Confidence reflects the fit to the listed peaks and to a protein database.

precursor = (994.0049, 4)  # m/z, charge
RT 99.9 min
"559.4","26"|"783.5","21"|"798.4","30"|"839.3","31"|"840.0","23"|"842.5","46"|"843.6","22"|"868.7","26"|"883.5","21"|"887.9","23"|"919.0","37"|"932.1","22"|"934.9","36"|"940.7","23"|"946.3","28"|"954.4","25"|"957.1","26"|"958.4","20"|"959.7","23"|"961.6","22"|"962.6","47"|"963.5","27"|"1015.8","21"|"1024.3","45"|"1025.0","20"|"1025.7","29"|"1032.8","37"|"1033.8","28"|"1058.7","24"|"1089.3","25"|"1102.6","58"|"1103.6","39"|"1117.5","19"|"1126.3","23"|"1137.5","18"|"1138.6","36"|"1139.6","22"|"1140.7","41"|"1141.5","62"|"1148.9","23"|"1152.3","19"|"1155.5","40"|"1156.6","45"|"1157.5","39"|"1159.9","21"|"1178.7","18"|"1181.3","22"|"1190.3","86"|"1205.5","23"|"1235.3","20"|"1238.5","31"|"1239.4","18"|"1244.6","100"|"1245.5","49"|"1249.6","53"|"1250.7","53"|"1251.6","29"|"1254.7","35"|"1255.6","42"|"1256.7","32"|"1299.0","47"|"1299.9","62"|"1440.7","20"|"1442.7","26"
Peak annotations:
1155.5,y9
1254.7,y10 +V
1440.7,y12 +SV
1299.0,y23 2+
559.4,b5
842.5,b8 +PSV
1102.6,b10 +FL
1249.6,b11 +F
1024.3,b18 2+
1138.6,b20 2+ +KT
843.6,b8 isotope
1103.6,b10 isotope
1250.7,b11 isotope
ID: RSDAEPSVFLFKPSDEQLKTGTVSVVC(+57.02)LVNDFYPK 90%
Mods: carbamidomethylation on C27; Formula: C179H278N44O56S; Theoretical neutral mass: 3971.9979 Da; Precursor error: -1.9 ppm; Cleavages seen: 10 of 34; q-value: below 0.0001; Precursor neutral mass: 3971.990 Da

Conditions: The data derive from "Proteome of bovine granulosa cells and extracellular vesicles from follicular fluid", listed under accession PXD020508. In terms of species, the sample is from Bos taurus. Sample conditions: material: follicular fluid extracellular vesicles; setting: small antral follicles 3-6 mm; extract: SDS-PAGE 10 bands, in-gel trypsin digest. The proteins were cleaved with trypsin. Instrument used: LTQ Orbitrap Velos. Fragment m/z values are accurate only to about 0.5.